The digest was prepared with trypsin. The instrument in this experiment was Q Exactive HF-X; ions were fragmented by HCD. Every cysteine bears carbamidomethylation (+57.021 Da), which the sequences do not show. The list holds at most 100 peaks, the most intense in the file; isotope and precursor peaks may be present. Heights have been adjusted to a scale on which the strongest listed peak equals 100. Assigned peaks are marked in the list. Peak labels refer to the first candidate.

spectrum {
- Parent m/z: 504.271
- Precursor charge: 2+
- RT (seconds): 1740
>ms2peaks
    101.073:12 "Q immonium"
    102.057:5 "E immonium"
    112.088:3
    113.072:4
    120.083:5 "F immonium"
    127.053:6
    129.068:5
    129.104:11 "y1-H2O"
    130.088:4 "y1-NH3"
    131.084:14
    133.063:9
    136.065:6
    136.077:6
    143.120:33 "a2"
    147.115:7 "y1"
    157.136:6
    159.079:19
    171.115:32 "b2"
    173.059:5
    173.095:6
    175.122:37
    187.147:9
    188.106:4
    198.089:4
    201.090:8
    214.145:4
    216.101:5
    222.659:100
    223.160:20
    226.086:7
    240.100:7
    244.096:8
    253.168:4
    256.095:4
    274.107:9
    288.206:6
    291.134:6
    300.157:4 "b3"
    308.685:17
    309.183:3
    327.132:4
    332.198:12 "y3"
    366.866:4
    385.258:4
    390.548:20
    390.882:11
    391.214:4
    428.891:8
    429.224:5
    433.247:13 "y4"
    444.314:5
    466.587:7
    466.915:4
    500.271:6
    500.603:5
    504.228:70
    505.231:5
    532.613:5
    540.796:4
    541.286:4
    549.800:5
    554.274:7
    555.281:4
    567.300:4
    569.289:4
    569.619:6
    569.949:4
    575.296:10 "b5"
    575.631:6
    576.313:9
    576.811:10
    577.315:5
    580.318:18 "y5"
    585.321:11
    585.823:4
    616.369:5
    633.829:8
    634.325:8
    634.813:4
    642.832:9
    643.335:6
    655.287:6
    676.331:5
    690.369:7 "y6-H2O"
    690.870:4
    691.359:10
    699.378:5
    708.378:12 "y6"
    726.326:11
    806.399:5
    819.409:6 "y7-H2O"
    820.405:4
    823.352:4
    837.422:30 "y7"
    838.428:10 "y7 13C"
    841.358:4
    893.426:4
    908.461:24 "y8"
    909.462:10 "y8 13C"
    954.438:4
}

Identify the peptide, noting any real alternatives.
VAEQFTGQK
P(correct): 0.99

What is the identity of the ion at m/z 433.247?
m/z 433.247 is identified as y4, representing the last 4 residues (TGQK), charge 1+.